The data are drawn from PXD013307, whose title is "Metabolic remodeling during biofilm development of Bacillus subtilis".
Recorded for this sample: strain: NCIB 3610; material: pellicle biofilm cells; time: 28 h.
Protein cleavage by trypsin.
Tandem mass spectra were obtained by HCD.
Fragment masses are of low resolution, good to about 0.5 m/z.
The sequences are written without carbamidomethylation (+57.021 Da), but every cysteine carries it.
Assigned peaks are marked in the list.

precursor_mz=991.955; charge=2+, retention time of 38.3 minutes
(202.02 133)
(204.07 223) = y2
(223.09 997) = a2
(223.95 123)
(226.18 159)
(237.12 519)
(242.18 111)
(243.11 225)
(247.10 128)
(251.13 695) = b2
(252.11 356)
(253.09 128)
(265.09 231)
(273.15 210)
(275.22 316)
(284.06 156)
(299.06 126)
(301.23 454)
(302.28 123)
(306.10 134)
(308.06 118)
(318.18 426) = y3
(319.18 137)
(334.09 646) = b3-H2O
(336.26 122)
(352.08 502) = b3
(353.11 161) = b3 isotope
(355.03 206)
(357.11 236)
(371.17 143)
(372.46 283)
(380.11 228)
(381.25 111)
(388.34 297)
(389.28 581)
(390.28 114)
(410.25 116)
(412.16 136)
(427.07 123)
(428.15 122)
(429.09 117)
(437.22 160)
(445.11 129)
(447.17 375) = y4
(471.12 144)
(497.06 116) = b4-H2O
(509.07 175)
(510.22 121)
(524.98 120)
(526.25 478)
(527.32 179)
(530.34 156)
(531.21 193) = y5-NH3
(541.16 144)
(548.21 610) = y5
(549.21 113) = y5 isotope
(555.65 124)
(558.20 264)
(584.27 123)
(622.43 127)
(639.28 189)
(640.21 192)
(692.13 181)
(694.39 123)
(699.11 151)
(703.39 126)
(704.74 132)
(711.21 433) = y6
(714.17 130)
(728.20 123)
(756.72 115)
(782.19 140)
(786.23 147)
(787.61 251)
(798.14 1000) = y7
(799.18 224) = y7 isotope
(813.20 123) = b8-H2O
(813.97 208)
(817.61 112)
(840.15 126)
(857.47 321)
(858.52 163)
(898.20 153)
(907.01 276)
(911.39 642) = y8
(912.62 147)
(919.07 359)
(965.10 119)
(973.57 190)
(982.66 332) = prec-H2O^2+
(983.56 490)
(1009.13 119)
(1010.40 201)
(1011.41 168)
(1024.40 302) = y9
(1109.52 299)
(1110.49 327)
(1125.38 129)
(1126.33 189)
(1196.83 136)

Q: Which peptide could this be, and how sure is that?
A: SYTYGDSGQLLSYTENGK (almost certain)

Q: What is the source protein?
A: tRNA nuclease WapA (wapA, Q07833), residues 2059 to 2076.

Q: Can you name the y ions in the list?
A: y2, y3, y4, y5, y6, y7, y8 and y9.

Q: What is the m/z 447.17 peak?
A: The ion y4 accounts for m/z 447.17: the last 4 residues (ENGK), charge 1+.